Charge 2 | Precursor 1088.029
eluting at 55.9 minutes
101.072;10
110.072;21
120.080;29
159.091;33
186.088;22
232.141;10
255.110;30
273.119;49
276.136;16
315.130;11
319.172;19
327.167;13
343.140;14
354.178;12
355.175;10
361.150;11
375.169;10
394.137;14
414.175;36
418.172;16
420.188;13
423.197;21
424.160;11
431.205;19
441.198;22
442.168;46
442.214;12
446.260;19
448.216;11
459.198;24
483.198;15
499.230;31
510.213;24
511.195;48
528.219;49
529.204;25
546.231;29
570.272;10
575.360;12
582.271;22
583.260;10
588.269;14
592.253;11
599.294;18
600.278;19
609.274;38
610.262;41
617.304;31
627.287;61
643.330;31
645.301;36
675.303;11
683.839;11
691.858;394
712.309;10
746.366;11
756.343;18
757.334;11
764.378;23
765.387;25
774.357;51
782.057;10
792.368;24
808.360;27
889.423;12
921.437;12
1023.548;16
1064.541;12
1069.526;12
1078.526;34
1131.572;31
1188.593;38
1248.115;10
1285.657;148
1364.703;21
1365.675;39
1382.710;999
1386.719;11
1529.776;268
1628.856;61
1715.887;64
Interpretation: QGSWSVFPPGPLIC[Carbamidomethyl]SLESGR selected as M+1 (very likely)
Formula: C97H148N26O29S
Intensity explained: 80%
From protein: Thyroglobulin (TG, P01266)
Order not shown by the fragments: Q1-G2, P11-L12, C14-L16, G19-R20
Marked peaks: a1 = 101.07, imm. F = 120.08, imm. W = 159.09, b2 = 186.09, y2 = 232.14, b3-H2O = 255.11, b3 = 273.12, y3 = 319.17, internal-SWS-H2O = 343.14, internal-SWS = 361.15, internal-GSWS = 418.17, a4 = 431.21, b4-NH3 = 442.17, y4 = 448.22, b4 = 459.20, b5-H2O = 528.22, b5-NH3 = 529.20, b5 = 546.23, a6 = 617.30, b6-H2O = 627.29, y12^2+ = 643.33, b6 = 645.30, y13^2+ = 691.86, a7 = 764.38, y14^2+ = 765.39, b7-H2O = 774.36, b7 = 792.37, y7 = 808.36, b8 = 889.42, y8 = 921.44, precursor-H2O^2+ = 1078.53, y10 = 1131.57, y11 = 1188.59, y12 = 1285.66, y13-H2O = 1364.70, y13-NH3 = 1365.68, y13 = 1382.71, y14 = 1529.78, y15 = 1628.86, y16 = 1715.89

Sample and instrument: organism=Homo sapiens. The proteins had been digested by trypsin. Tandem mass spectra were obtained by HCD.